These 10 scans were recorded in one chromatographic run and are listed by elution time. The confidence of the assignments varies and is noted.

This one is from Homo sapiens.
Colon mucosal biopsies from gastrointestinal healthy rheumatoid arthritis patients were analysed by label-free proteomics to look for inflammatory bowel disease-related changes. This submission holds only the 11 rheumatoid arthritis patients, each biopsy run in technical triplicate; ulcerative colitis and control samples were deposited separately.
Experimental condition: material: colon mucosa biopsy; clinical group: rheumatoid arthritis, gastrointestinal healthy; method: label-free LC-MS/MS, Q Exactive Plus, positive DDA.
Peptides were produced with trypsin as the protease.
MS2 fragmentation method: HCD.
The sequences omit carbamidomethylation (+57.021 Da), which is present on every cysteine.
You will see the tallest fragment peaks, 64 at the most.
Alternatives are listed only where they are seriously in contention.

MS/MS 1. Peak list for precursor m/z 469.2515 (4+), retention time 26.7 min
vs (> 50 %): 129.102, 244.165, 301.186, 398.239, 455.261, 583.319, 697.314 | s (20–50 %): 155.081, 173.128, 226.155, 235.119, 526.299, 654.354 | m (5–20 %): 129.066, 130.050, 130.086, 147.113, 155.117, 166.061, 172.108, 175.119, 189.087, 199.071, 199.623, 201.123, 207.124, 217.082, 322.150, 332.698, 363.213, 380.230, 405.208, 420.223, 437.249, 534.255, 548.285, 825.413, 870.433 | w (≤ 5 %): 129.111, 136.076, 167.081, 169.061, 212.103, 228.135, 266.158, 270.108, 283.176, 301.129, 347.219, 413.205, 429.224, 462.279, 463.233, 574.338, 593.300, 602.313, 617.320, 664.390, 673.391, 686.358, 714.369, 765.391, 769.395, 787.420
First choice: LSPHKVQ[+0.9840]GRSEAGAGPGPK, highly likely; LSPHKVQGRSEAGAGPGPK at M+1, less likely
The extra dalton could be deamidation or an isotope peak.
Formula: C80H132N26O26; Backbone bonds with an ion: 10 of 18; Species: Homo sapiens
Peak identities, assuming the first: 129.066 [internal AG], 129.102 [y1-H2O], 130.086 [y1-NH3], 147.113 [y1], 155.081 [internal GP], 173.128 [a2], 189.087 [internal SE-CO], 199.071 [internal SE-H2O], 199.623 [y4++], 201.123 [b2], 207.124 [internal PH-CO], 212.103 [internal GPG], 217.082 [internal SE], 226.155 [y2-H2O], 228.135 [y5++], 235.119 [internal PH], 244.165 [y2], 283.176 [y3-H2O], 301.186 [y3], 322.150 [internal SPH], 363.213 [internal PHK], 380.230 [y4-H2O], 398.239 [y4], 455.261 [y5], 462.279 [internal PHKV], 526.299 [y6], 583.319 [y7], 602.313 [b11-NH3++], 654.354 [y8], 765.391 [y9-H2O], 870.433 [y10]

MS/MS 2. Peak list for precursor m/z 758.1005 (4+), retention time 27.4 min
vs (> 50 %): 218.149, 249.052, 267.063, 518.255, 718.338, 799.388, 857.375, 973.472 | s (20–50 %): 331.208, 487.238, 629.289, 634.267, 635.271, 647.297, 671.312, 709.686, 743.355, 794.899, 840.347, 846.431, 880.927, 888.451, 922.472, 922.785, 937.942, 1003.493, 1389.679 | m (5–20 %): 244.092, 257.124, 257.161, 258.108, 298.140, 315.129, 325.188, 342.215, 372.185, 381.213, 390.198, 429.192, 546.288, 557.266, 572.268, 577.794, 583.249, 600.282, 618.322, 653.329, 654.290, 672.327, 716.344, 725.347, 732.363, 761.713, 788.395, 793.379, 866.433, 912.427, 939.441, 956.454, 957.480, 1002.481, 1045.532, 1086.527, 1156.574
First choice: ADAGKEGNNPAENGDAKTDQAQKAEGAGDAK at M+1, more likely than not; ADAGKEGNNPAEN[+0.9840]GDAKTDQAQKAEGAGDAK, less likely
Species: Homo sapiens
Peak identities, assuming the first: 218.149 [y2], 244.092 [internal EN], 257.161 [internal QK], 258.108 [b3], 298.140 [internal PAE], 315.129 [b4], 372.185 [y4-H2O], 390.198 [y4], 429.192 [b9++], 518.255 [y6], 572.268 [b6], 629.289 [b7], 647.297 [y7], 654.290 [b14-H2O++], 718.338 [y8], 794.899 [y16++], 840.347 [b9-NH3], 846.431 [y9], 857.375 [b9], 880.927 [y18++], 937.942 [y19++], 1002.481 [y20++], 1045.532 [y11], 1086.527 [y22++], 1156.574 [y12-NH3], 1389.679 [y14]

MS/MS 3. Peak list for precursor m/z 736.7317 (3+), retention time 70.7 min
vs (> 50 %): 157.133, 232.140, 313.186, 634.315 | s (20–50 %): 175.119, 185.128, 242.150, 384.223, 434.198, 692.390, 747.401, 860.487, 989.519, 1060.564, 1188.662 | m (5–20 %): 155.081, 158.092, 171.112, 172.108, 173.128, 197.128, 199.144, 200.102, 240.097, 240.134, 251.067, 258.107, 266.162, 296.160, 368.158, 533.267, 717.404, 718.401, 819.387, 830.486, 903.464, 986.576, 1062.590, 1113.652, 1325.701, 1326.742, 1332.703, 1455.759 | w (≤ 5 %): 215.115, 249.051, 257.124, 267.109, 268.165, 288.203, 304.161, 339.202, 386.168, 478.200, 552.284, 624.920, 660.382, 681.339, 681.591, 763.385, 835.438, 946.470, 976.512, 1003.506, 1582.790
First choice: ALQALQQEHKAEIITVSDGR at M+1, highly likely
Formula: C94H159N29O32; Backbone bonds with an ion: 14 of 19; Species: Homo sapiens
Peak identities: 157.133 [a2], 158.092 [y1-NH3], 172.108 [internal QA-CO], 175.119 [y1], 185.128 [b2], 200.102 [internal QA], 215.115 [y2-NH3], 232.140 [y2], 240.097 [internal QE-H2O], 242.150 [internal LQ], 257.124 [internal QQ], 258.107 [internal QE], 266.162 [internal HK], 267.109 [internal EH], 296.160 [b3-NH3], 313.186 [b3], 368.158 [internal QQE-H2O], 384.223 [b4], 386.168 [internal QQE], 434.198 [y4], 533.267 [y5], 634.315 [y6], 747.401 [y7], 860.487 [y8], 989.519 [y9], 1003.506 [y18-NH3++], 1060.564 [y10], 1188.662 [y11], 1325.701 [y12]

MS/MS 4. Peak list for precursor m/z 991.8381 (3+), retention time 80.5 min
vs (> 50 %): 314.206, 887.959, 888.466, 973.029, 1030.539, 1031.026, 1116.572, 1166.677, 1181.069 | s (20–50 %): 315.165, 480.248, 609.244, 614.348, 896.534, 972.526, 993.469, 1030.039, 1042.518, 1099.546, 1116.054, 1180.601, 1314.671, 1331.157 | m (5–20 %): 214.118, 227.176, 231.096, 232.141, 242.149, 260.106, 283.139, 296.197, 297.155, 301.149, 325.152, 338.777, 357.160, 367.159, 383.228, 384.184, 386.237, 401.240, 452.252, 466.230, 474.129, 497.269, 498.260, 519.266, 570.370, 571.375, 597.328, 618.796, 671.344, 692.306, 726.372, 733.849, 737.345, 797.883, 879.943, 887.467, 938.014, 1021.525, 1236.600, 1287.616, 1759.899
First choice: SLLSNVEGDNAVPMQHN[+0.9840]NRPTQPLKGR, more likely than not; SLLSNVEGDNAVPMQHNN[+0.9840]RPTQPLKGR, less likely; SLLSNVEGDNAVPMQ[+0.9840]HNNRPTQPLKGR, less likely
The doubt is over which residue is modified.
Species: Homo sapiens
Peak identities, assuming the first: 232.141 [y2], 283.139 [internal SNV-H2O], 296.197 [b3-H2O], 297.155 [internal LSN-H2O], 301.149 [internal SNV], 314.206 [b3], 315.165 [internal LSN], 357.160 [internal PMQ], 383.228 [b4-H2O], 401.240 [b4], 497.269 [b5-H2O], 498.260 [b5-NH3], 570.370 [y5], 597.328 [b6-NH3], 609.244 [internal PMQHN[+0.9840]], 614.348 [b6], 726.372 [b7-NH3], 887.959 [y15++], 888.466 [y15++ isotope], 896.534 [y8], 973.029 [y17++], 1021.525 [y18-NH3++], 1030.039 [y18++], 1030.539 [y18++ isotope], 1116.054 [y20++], 1166.677 [y10], 1180.601 [y21++]

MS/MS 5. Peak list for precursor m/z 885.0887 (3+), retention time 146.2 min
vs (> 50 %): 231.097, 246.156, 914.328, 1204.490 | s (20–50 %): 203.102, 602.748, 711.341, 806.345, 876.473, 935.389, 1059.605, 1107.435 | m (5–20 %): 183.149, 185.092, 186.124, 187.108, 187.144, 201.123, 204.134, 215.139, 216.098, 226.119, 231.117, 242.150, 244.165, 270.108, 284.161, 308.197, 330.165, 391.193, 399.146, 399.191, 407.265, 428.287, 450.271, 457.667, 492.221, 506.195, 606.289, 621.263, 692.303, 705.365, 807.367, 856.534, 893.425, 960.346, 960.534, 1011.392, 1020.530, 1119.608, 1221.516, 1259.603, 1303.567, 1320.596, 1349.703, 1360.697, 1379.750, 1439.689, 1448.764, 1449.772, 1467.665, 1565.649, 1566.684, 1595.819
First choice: TEVSLTLTNKFDVPGDENAEMDAR at M+1, highly likely
Formula: C111H178N30O43S; Backbone bonds with an ion: 12 of 23; Species: Homo sapiens
Peak identities: 187.108 [internal VS], 187.144 [internal LT-CO], 201.123 [internal SL], 203.102 [a2], 215.139 [internal LT], 216.098 [internal TN], 231.097 [b2], 246.156 [y2], 270.108 [internal PGD], 330.165 [b3], 399.191 [b4-H2O], 492.221 [y4], 602.748 [y11++], 621.263 [y5], 692.303 [y6], 806.345 [y7], 935.389 [y8], 1107.435 [y10], 1204.490 [y11], 1303.567 [y12], 1349.703 [b12], 1448.764 [b13], 1449.772 [b13 isotope], 1565.649 [y14]
Apparently also in the isolation window: GPVREGDVLTLLESER, charge 2, m/z 885.47; its peaks: 391.193 [y3], 711.341 [b7], 960.534 [y8], 1059.605 [y9], 1360.697 [y12], 1379.750 [b13], 1595.819 [b15]

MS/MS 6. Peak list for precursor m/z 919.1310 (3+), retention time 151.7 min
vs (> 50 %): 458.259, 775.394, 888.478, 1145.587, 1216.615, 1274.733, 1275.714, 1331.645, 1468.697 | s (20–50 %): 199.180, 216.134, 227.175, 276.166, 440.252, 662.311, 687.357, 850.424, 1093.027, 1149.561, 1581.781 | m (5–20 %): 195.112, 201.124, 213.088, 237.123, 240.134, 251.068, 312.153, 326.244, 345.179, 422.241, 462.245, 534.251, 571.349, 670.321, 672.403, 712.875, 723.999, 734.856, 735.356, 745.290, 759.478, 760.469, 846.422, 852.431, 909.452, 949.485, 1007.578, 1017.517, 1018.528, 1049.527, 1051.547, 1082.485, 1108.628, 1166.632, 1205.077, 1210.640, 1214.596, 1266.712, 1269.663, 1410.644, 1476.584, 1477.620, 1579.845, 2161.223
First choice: LSKELSSTEAQLHDAQELLQEETR, almost certain
Formula: C115H191N33O45; Backbone bonds with an ion: 14 of 23; Species: Homo sapiens
Peak identities: 199.180 [internal LL-CO], 201.124 [b2], 216.134 [internal SK], 227.175 [internal LL], 276.166 [y2], 345.179 [internal SKE], 440.252 [b4-H2O], 458.259 [b4], 534.251 [y4], 571.349 [b5], 662.311 [y5], 712.875 [b13++], 734.856 [y12++], 735.356 [y12++ isotope], 775.394 [y6], 846.422 [y14-H2O++], 888.478 [y7], 1017.517 [y8], 1018.528 [y8 isotope], 1093.027 [y19++], 1145.587 [y9], 1149.561 [y20++], 1205.077 [y21-H2O++], 1216.615 [y10], 1269.663 [b12-H2O], 1331.645 [y11], 1468.697 [y12], 1581.781 [y13]

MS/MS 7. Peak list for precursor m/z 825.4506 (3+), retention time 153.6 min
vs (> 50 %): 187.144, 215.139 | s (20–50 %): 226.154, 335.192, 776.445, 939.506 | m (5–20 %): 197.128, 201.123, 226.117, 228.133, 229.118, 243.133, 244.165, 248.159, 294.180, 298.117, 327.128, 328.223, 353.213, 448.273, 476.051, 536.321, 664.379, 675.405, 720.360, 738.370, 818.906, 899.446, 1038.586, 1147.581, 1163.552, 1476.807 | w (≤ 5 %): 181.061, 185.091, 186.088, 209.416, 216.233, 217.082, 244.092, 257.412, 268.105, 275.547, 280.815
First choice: TILEWEPKPVNQVYTVQISTK at M+1, highly likely
Formula: C114H181N27O34; Backbone bonds with an ion: 10 of 20; Species: Homo sapiens
Peak identities: 187.144 [a2], 197.128 [b2-H2O], 201.123 [internal TV], 215.139 [b2], 226.154 [internal PK], 228.133 [internal QV], 243.133 [internal LE], 248.159 [y2], 328.223 [b3], 335.192 [y3], 448.273 [y4], 536.321 [internal PKPVN], 664.379 [internal PKPVNQ], 675.405 [y6], 776.445 [y7], 939.506 [y8], 1038.586 [y9], 1476.807 [y13]

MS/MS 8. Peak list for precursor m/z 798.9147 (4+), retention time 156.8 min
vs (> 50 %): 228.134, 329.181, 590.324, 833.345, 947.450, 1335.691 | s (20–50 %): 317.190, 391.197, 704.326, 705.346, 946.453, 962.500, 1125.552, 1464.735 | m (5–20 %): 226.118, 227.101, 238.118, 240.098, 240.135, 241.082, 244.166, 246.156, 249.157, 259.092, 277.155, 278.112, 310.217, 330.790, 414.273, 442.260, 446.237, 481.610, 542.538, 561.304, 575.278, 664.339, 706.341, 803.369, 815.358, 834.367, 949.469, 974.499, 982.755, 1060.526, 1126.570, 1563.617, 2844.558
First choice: TINLYPLTNYTFGTKEPLYEKDSSVAAR at M+1, highly likely
Formula: C145H223N35O46; Backbone bonds with an ion: 11 of 27; Species: Homo sapiens
Peak identities: 227.101 [internal EP], 228.134 [internal IN], 246.156 [y2], 249.157 [internal LY-CO], 277.155 [internal LY], 278.112 [internal NY], 317.190 [y3], 329.181 [b3], 391.197 [internal NLY], 414.273 [a4], 442.260 [b4], 590.324 [y6], 705.346 [y7], 949.469 [y17++], 962.500 [y9], 1125.552 [y10], 1335.691 [y12], 1464.735 [y13]

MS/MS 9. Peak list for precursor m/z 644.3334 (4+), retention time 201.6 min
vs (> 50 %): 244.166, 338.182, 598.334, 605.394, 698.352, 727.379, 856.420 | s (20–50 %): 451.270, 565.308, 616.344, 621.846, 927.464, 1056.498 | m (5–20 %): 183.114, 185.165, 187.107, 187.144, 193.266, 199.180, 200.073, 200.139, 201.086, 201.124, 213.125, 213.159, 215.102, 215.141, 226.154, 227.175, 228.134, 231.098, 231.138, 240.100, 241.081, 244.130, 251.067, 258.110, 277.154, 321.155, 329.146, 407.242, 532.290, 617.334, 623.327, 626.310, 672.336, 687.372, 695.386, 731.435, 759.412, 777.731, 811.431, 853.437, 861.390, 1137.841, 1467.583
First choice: KQVEVFRQNLFQEAEEFLYR at M+1, highly likely
Formula: C118H177N31O34; Backbone bonds with an ion: 10 of 19; Species: Homo sapiens
Peak identities: 200.139 [internal QV-CO], 201.086 [internal EA], 228.134 [internal QV], 240.100 [internal QE-H2O], 258.110 [internal QE], 277.154 [internal LY], 321.155 [y2-NH3], 329.146 [internal QEA], 338.182 [y2], 451.270 [y3], 532.290 [internal EVFR], 565.308 [b9++], 598.334 [y4], 621.846 [b10++], 695.386 [b11++], 727.379 [y5], 759.412 [b12++], 856.420 [y6], 927.464 [y7], 1056.498 [y8]

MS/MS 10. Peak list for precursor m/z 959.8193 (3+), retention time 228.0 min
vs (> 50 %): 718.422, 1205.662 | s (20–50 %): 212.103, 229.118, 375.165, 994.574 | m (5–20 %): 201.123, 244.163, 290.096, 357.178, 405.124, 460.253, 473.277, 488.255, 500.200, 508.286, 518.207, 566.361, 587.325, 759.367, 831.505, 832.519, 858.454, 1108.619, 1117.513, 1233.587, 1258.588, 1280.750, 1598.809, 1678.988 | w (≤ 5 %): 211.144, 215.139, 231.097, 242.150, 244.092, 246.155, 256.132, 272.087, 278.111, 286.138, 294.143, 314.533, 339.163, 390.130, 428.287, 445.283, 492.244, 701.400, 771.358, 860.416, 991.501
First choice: LDSSDIYNELKETYPNYLPLYVAR at M+1, highly likely
Formula: C132H198N30O42; Backbone bonds with an ion: 10 of 23; Species: Homo sapiens
Peak identities: 201.123 [a2], 211.144 [internal LP], 212.103 [internal PN], 229.118 [b2], 231.097 [internal ET], 244.092 [internal NE], 246.155 [y2], 272.087 [internal DSS-H2O], 278.111 [internal YN], 290.096 [internal DSS], 339.163 [internal NEL-H2O], 357.178 [internal NEL], 375.165 [internal YPN], 405.124 [internal DSSD], 473.277 [internal PLYV], 500.200 [b5-H2O], 508.286 [y4], 518.207 [b5], 701.400 [y6-NH3], 718.422 [y6], 831.505 [y7], 994.574 [y8], 1108.619 [y9], 1205.662 [y10], 1598.809 [y13]